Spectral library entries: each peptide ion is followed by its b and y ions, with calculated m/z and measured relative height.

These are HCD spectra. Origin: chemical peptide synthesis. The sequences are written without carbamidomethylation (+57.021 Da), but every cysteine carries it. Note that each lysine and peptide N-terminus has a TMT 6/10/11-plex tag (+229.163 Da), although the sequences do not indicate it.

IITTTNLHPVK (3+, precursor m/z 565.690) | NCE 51
343.254 <1000> b1 | 376.276 <790> y1 | 456.338 <670> b2 | 475.344 <350> y2 | 557.386 <400> b3
572.397 <520> y3 | 658.434 <260> b4 | 759.481 <150> b5 | 873.524 <150> b6

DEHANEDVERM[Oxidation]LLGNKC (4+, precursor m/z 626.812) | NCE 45
179.048 <90> y1 | 306.153 <620> b3++ | 341.672 <100> b4++ | 345.197 <610> b1 | 398.693 <110> b5++
463.214 <50> b6++ | 474.240 <1000> b2 | 475.558 <20> b10+++ | 520.728 <140> b7++ | 536.306 <70> y2
570.262 <20> b8++ | 611.299 <150> b3 | 650.349 <30> y3 | 682.336 <30> b4 | 707.371 <130> y4
712.834 <20> b10++ | 796.379 <10> b5 | 820.455 <40> y5 | 933.539 <20> y6 | 1040.448 <10> b7

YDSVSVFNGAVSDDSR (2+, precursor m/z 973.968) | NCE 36
175.119 <120> y1 | 262.151 <1000> y2 | 377.178 <300> y3 | 393.234 <180> b1 | 492.205 <20> y4
508.260 <450> b2 | 595.292 <230> b3 | 694.361 <220> b4 | 781.393 <210> b5 | 806.364 <80> y8
880.461 <180> b6 | 920.407 <90> y9 | 1027.530 <130> b7 | 1067.475 <160> y10 | 1141.573 <70> b8
1166.544 <70> y11 | 1198.594 <30> b9 | 1253.576 <190> y12 | 1269.631 <110> b10 | 1352.644 <70> y13
1439.676 <330> y14 | 1554.703 <80> y15 | 1570.759 <40> b13 | 1685.786 <170> b14

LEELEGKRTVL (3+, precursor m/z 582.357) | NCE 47
132.102 <60> y1 | 231.170 <120> y2 | 343.254 <360> b1 | 451.803 <160> y6++ | 472.297 <610> b2
488.319 <70> y4 | 516.324 <100> y7++ | 572.866 <100> y8++ | 601.339 <1000> b3 | 629.376 <140> b7++
637.388 <130> y9++ | 701.909 <100> y10++ | 714.424 <260> b4 | 843.466 <140> b5 | 900.488 <50> b6
902.598 <40> y6 | 1031.641 <50> y7 | 1402.810 <30> y10

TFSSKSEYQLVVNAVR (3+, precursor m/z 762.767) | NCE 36
175.119 <764> y1 | 274.187 <55> y2 | 331.218 <236> b1 | 345.224 <73> y3 | 459.267 <109> y4
478.286 <109> b2 | 505.308 <182> b5++ | 548.824 <164> b6++ | 558.336 <273> y5 | 565.318 <109> b3
613.345 <691> b7++ | 657.404 <255> y6 | 694.877 <273> b8++ | 758.906 <1000> b9++ | 770.488 <236> y7
815.448 <982> b10++ | 861.491 <146> y13++ | 864.982 <709> b11++ | 898.547 <273> y8 | 905.007 <273> y14++
914.516 <273> b12++ | 971.538 <255> b13++ | 978.541 <400> y15++ | 1007.057 <182> b14++ | 1056.591 <345> b15++
1061.610 <364> y9 | 1190.653 <146> y10 | 1277.685 <200> y11

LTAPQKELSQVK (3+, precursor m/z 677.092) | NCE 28
613.879 <500> b7++ | 670.421 <500> b8++ | 757.969 <1000> y9++ | 844.011 <500> y11++

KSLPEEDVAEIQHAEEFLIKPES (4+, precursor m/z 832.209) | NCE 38
332.145 <50> y3 | 337.734 <110> b2++ | 394.276 <200> b3++ | 507.323 <70> b5++ | 571.845 <80> b6++
587.428 <40> b1 | 629.358 <670> b7++ | 645.691 <120> b13+++ | 669.370 <100> b14+++ | 674.460 <40> b2
678.892 <320> b8++ | 689.403 <320> y4 | 712.384 <210> b15+++ | 714.411 <460> b9++ | 755.399 <200> b16+++
778.932 <1000> b10++ | 787.544 <40> b3 | 802.487 <170> y5 | 804.421 <110> b17+++ | 835.474 <170> b11++
899.504 <260> b12++ | 915.571 <90> y6 | 1062.640 <80> y7 | 1132.594 <30> b16++ | 1191.682 <40> y8
1320.725 <50> y9

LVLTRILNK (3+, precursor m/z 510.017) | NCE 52
343.254 <1000> b1 | 376.276 <300> y1 | 406.781 <70> b5++ | 442.323 <980> b2 | 490.319 <340> y2
519.865 <20> b7++ | 555.407 <400> b3 | 593.398 <20> y8++ | 603.403 <200> y3 | 656.454 <130> b4
716.487 <60> y4